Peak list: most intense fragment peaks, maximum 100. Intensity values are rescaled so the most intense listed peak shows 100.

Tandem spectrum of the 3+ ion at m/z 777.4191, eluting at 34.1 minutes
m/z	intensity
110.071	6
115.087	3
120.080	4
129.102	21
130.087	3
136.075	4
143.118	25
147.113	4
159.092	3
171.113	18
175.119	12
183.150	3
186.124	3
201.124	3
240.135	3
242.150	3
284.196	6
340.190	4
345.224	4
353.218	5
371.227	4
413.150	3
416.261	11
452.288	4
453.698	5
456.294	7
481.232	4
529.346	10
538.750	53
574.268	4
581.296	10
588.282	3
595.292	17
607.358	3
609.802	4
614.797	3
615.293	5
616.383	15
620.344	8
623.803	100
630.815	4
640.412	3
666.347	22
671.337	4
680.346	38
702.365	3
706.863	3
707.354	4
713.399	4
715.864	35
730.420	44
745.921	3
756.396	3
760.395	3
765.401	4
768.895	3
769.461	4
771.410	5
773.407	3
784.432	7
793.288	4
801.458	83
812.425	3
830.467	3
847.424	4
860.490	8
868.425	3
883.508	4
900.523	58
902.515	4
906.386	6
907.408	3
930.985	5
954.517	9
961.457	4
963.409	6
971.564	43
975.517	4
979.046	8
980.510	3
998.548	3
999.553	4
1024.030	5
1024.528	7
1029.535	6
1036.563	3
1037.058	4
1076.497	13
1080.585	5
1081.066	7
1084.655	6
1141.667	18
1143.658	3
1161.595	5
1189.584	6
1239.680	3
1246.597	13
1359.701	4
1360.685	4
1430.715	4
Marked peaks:
- imm(H), 110.071
- a2, 143.118
- b2, 171.113
- y1, 175.119
- internal-IS, 201.124
- internal-GLA, 242.150
- b3, 284.196
- y3, 345.224
- b4-H2O, 353.218
- b4, 371.227
- y4, 416.261
- b5-H2O, 452.288
- b9²⁺, 481.232
- y5, 529.346
- b10²⁺, 538.750
- b11²⁺, 595.292
- b6, 607.358
- b12-H2O²⁺, 614.797
- b12-NH3²⁺, 615.293
- y6, 616.383
- b12²⁺, 623.803
- b13-H2O²⁺, 671.337
- b13²⁺, 680.346
- b14-H2O²⁺, 706.863
- b14-NH3²⁺, 707.354
- y7-NH3, 713.399
- b14²⁺, 715.864
- y7, 730.420
- b15-H2O²⁺, 756.396
- b15²⁺, 765.401
- parent-H2O³⁺, 771.410
- y8-NH3, 784.432
- y8, 801.458
- b8, 847.424
- y9-NH3, 883.508
- y9, 900.523
- y18²⁺, 930.985
- b9, 961.457
- y10, 971.564
- y19²⁺, 980.510
- y20²⁺, 1024.030
- y20²⁺ 13C, 1024.528
- b10, 1076.497
- y11, 1084.655
- y12, 1141.667
- b11, 1189.584
- b12, 1246.597
- b14, 1430.715
Top hit: AVISVHCHNDLGLAVANSLAAVR, 0.99
PTMs: none | Elemental formula: C100H168N32O30S | Calculated monoisotopic mass: 2329.2325 Da | Backbone bonds with an ion: 19 of 22 | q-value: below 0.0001 | Organism: Akkermansia muciniphila | Residues the ladder does not order: A1-V2, C7-H8, A21-V22

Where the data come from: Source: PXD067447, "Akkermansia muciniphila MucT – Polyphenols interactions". Organism: Akkermansia muciniphila ATCC BAA-835. Recorded for this sample: strain: MucT (ATCC BAA-835); material: cells; medium: basal medium; treatment: vehicle control; time: 21 h. Enzymatic digestion was performed using trypsin. Spectra were recorded on Orbitrap Exploris 480 using HCD fragmentation.